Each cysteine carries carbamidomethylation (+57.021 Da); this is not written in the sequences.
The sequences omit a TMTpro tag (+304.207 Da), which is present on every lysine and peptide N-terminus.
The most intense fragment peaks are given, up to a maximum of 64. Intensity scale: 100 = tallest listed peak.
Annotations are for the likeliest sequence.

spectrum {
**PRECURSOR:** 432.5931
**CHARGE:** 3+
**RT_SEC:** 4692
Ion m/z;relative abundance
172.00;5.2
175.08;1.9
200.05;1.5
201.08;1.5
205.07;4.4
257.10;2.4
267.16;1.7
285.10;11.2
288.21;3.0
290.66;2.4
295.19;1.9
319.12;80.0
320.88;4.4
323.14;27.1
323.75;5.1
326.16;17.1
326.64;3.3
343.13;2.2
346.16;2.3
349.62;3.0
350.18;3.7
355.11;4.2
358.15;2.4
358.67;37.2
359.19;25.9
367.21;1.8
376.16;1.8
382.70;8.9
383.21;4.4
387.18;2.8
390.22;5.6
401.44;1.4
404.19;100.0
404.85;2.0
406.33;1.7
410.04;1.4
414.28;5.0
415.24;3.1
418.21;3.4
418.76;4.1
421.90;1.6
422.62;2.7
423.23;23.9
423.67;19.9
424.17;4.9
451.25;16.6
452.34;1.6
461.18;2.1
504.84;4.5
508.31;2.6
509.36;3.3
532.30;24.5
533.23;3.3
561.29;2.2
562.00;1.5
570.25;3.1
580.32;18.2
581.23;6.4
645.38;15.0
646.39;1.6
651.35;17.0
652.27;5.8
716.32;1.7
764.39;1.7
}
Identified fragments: [(288.21, "y2"), (451.25, "y3"), (580.32, "y4"), (290.66, "y4^2"), (651.35, "y5"), (326.16, "y5^2"), (764.39, "y6"), (382.70, "y6^2"), (418.21, "y7^2"), (532.30, "b3"), (645.38, "b4"), (323.14, "b4^2"), (358.67, "b5^2"), (423.23, "b6^2"), (504.84, "b7^2"), (561.29, "b8^2"), (452.34, "y3+i"), (533.23, "b3+i"), (581.23, "y4+i"), (646.39, "b4+i"), (652.27, "y5+i")]
Match: GVALAEYLR, 0.99
Modifications: only the fixed ones; Formula: C53[13C]7H99N13[15N]2O16; Error: +0.4 ppm; Explained intensity: 41%; Bonds covered: 7 of 8; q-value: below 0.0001; Protein match: Trehalose 6-phosphate phosphatase (KY5_3677c, A0A291QB58); Neutral mass: 1294.757 Da

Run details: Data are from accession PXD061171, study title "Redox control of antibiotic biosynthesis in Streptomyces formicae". The analysed material came from Streptomyces formicae. The sample: material: whole-cell biomass; medium: SFM agar; time: 5 days growth. Enzyme: trypsin. MS2 spectra: CID, acquired on Orbitrap Eclipse. MS2 resolution: low (0.5 m/z tolerance).